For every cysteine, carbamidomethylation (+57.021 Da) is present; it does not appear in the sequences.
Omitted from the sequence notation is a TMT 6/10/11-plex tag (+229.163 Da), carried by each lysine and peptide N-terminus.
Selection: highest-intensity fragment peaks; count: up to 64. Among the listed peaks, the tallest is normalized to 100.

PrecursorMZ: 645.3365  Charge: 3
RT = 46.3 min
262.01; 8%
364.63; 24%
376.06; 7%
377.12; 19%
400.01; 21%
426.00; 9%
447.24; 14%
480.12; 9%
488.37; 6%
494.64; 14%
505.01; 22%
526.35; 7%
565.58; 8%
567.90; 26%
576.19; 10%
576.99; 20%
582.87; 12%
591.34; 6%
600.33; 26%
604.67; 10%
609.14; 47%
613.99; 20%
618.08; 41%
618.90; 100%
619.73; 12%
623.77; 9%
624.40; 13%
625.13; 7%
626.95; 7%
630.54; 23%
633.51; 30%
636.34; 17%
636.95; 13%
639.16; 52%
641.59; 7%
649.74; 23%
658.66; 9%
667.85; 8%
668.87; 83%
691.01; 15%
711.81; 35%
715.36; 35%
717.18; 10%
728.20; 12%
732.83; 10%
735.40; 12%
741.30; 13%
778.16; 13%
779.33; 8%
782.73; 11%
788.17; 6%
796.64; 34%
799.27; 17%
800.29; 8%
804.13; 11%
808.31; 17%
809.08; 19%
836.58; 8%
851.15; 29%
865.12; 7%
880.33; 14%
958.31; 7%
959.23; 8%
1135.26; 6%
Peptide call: VTVQAACGNSVLQDSR
ID confidence: 99%
Precursor mass error: -0.7 ppm
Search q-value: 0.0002
Precursor neutral mass: 1932.988 Da
Fragment annotation: 609.14 -> b(10)^2+, 618.08 -> y(5), 715.36 -> b(12)^2+, 600.33 -> b(10)-18^2+ or y(5)-18, 649.74 -> b(11)-18^2+, 505.01 -> y(4), 377.12 -> y(3), 799.27 -> b(6), 880.33 -> b(15)^2+, 728.20 -> b(5), 804.13 -> y(7), 717.18 -> y(6), 658.66 -> b(11)^2+, 565.58 -> b(9)^2+, 262.01 -> y(2), 959.23 -> b(7), 800.29 -> b(6) isotope, 958.31 -> y(9)-17, 488.37 -> y(9)^2+, 1135.26 -> y(10)

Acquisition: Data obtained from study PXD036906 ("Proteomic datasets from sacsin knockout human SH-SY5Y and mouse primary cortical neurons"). The sample is from Mus musculus. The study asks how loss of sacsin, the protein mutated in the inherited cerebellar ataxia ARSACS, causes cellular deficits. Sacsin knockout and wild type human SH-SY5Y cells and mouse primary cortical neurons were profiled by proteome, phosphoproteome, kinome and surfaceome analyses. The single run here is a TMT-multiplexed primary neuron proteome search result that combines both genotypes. Protease: trypsin. Fragmentation type: CID. Expect fragment mass errors of up to 0.5 m/z.